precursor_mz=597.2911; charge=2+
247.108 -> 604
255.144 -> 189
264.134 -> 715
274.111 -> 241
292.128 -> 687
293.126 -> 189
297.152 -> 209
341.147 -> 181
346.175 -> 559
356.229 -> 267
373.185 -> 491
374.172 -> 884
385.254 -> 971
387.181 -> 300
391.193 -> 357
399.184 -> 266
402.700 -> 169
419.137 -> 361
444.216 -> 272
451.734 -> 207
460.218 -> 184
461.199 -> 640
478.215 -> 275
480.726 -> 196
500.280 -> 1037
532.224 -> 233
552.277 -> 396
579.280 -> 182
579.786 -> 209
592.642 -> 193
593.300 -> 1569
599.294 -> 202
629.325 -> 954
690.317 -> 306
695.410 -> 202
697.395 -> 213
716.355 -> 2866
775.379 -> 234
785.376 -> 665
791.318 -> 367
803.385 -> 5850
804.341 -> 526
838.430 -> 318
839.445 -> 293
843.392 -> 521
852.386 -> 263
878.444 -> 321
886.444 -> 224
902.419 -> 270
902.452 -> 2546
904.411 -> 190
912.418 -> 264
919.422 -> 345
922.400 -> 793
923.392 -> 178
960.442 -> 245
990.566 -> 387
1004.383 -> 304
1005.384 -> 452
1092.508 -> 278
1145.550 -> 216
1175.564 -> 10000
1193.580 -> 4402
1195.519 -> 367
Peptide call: QYVSSEDIPR (99%)
PTMs: none
Formula: C51H80N14O19
Share of listed intensity explained: 50%
Bonds covered: 6 of 9
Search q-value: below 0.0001
Peak assignments:
| m/z | ion |
|---|---|
| 255.14 | y2-NH3+ |
| 264.13 | a2+ |
| 292.13 | b2+ |
| 373.19 | b3-H2O+ |
| 374.17 | b3-NH3+ |
| 385.25 | y3+ |
| 391.19 | b3+ |
| 419.14 | int(SSED) |
| 451.73 | y8++ |
| 460.22 | b4-H2O+ |
| 461.20 | b4-NH3+ |
| 500.28 | y4+ |
| 629.33 | y5+ |
| 716.36 | y6+ |
| 785.38 | y7-H2O+ |
| 791.32 | b7-H2O+ |
| 803.39 | y7+ |
| 902.45 | y8+ |
| 1193.58 | prec+ |

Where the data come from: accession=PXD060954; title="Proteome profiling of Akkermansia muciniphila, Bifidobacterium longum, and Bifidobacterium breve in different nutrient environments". The material is from Akkermansia muciniphila ATCC BAA-835. Conditions of this sample: strain: ATCC BAA-835; treatment: monoculture; medium: BHI base medium; material: cell pellet; time: 24 h. Proteolytic enzyme: trypsin. Mass spectrometer used: timsTOF Pro.